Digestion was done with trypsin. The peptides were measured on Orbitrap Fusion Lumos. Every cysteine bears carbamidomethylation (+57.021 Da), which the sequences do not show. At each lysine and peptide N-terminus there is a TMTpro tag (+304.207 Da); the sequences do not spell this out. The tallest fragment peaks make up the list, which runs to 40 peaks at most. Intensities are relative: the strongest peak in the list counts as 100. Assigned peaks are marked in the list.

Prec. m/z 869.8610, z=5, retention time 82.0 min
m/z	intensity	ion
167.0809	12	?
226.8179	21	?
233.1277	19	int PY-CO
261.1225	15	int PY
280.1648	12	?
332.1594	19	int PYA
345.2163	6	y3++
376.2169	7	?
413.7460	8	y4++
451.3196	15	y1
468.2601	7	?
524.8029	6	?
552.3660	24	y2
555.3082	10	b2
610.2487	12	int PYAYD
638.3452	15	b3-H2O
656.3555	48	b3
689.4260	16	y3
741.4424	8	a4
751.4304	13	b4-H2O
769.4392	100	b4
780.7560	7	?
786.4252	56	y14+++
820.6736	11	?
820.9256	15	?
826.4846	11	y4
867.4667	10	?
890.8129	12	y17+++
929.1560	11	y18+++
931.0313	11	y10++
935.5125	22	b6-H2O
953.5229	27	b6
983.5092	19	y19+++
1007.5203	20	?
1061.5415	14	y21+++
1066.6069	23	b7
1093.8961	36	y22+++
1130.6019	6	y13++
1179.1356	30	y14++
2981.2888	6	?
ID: SYTLPSLPYAYDALEPHFDKQTMEIHHTK (confident, 99%)
Molecular formula: C181[13C]21H305N41[15N]6O56S
Calculated mass: 4344.2711 Da
Error: -0.6 ppm
Backbone bonds with an ion: 16 of 28
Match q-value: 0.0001
Precursor neutral mass: 4344.269 Da
Order not fixed by the main ion series: S1-Y2, P5-S6, Y9-A10, A13-E15, H17-D19, K20-I25